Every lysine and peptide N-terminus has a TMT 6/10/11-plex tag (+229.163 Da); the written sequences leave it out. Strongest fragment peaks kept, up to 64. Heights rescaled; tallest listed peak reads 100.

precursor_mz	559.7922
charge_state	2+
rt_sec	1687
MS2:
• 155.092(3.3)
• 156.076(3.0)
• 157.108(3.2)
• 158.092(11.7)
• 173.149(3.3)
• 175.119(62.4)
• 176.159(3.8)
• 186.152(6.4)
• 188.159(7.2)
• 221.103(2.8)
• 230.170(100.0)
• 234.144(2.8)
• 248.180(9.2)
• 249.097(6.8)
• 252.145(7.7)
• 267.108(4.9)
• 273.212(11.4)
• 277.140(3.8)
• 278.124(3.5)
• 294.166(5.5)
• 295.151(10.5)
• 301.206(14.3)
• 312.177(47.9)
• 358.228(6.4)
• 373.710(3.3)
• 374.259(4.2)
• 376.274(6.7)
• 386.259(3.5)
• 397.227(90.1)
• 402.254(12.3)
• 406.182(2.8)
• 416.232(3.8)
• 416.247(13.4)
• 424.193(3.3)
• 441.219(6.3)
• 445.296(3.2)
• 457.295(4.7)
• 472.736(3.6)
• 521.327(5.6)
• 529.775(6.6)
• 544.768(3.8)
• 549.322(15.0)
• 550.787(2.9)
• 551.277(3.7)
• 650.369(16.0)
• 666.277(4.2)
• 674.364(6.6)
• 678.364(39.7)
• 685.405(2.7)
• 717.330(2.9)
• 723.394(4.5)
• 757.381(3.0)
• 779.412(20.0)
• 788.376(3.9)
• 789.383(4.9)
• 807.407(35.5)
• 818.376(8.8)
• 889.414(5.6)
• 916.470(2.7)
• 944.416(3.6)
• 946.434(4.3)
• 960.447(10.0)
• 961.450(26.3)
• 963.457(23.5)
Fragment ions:
175.12: y1 +R
312.18: y2 +H
441.22: y3 +E
717.33: y5 +FE
818.38: y6 +T
301.21: b1 +A
402.25: b2 +T
549.32: b3 +F
678.36: b4 +E
807.41: b5 +E
472.74: b6^2 +H
157.11: y1-H2O
158.09: y1-NH3
294.17: y2-H2O
295.15: y2-NH3
424.19: y3-NH3
273.21: a1
374.26: a2
521.33: a3
650.37: a4
779.41: a5
550.79: p-H2O^2
551.28: p-NH3^2
230.17: intact tag
What it could be:
1. ATFEEHR (99%)
Modified residues: only the fixed ones | Formula: C46[13C]4H76N13[15N]O15 | Monoisotopic mass: 1117.5719 Da | Explained intensity: 58% | Source protein: Dipeptidase B, isoform A (Dip-B, Q9VFQ9) | Species: Drosophila melanogaster | Residues whose order the peaks leave open: none

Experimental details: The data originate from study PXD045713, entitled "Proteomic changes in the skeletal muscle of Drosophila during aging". Taxon: Drosophila melanogaster. The study asks how the skeletal muscle proteome of Drosophila changes with age, as part of work on the ubiquitin-conjugating enzyme UBE2D/eff in proteostasis. Thoraces from young (1-week) and old (8-week) male w1118 flies (5 biological replicates each) were TMT-labelled, pooled and fractionated, so every run holds all samples. Proteins were cut into peptides with trypsin. Measured on Orbitrap Fusion (HCD).